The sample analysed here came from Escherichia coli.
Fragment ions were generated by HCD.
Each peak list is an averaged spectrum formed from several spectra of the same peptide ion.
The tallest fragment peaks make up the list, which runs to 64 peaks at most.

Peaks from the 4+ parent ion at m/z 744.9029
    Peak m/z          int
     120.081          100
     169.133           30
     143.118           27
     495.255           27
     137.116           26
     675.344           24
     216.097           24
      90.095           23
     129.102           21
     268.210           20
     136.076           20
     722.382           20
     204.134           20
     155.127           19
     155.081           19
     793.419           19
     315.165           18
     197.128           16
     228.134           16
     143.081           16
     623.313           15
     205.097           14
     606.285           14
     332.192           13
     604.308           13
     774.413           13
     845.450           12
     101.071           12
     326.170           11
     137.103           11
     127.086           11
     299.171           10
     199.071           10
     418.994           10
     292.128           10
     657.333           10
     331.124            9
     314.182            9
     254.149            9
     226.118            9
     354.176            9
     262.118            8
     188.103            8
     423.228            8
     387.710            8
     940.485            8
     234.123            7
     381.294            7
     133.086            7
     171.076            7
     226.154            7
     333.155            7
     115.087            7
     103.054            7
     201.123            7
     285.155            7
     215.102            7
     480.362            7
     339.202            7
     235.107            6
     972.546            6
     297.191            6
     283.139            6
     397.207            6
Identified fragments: y_1 +K[Label:13C(6)15N(2)] 155.13; y_2 +L 268.21; y_3 +I 381.29; y_4 +V 480.36; y_8 972.55; b_2 +FG 205.10; b_7 604.31; b_8 +A 675.34; b_9 +V 774.41; b_10 +A 845.45; y_1-H2O 137.12; b_8-H2O 657.33; int AGP 226.12; int GPV 254.15; int AAAA 285.16; int VAAG 299.17; int GVSA 315.17; int PVE 326.17; int PVEA 397.21; imm. F 120.08
Call: FGVSAAAAVAVAAGPVEAAEEK[Label:13C(6)15N(2)]TEFDVILK[Label:13C(6)15N(2)] [0.90]
Modified residues: a heavy SILAC label on K22 and a heavy SILAC label on K30
Formula: C122[13C]12H214N28[15N]4O43
Matched intensity: 38%
Backbone bonds with an ion: 10 of 29
Protein match: Large ribosomal subunit protein bL12 (rplL, P0A7K2)
Taxon: Escherichia coli